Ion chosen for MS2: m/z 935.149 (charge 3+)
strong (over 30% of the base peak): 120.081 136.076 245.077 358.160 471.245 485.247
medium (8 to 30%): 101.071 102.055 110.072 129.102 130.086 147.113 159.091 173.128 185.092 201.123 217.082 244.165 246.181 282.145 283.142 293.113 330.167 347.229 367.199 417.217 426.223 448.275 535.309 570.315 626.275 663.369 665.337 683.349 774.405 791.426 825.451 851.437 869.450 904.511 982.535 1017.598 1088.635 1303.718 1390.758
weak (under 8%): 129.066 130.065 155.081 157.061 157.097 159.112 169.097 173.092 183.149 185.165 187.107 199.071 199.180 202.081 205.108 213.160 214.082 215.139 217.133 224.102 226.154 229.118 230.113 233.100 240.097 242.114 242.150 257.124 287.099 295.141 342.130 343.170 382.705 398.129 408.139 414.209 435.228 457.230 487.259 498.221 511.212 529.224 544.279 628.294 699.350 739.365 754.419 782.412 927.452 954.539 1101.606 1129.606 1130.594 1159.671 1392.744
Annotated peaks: y1 147.113 | y2 246.181 | y3 347.229 | y4 448.275 | y5 535.309 | y6 663.369 | y7 791.426 | y8 904.511 | y9 1017.598 | y10 1088.635 | y11 1159.671 | y13 1303.718 | y14 1390.758 | b2 245.077 | b3 358.160 | b4 471.245 | b5 570.315 | b6 699.350 | y1-H2O 129.102 | y1-NH3 130.086 | y7-NH3 774.405 | a2 217.082 | a3 330.167 | internal SAA 230.113 | internal GND 287.099 | Imm-Q 101.071 | Imm-E 102.055
Interpretation: DELIVEGNDIESVSGSAALIQQSTTVK (confidence 0.99)
Modifications: none | Molecular formula: C118H199N31O47 | Calculated mass: 2802.4135 Da | Explained intensity: 43% | Bond coverage: 18 of 26 | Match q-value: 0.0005 | Source protein: Large ribosomal subunit protein uL6 (RpL9, P50882) | Organism: Drosophila melanogaster | Neutral mass: 2802.425 Da | Residues the ladder does not order: D1-E2, G7-V13, G15-S16

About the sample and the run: The origin of the sample is Drosophila melanogaster. Protein cleavage by trypsin. Acquisition details: instrument Q Exactive, fragmentation HCD.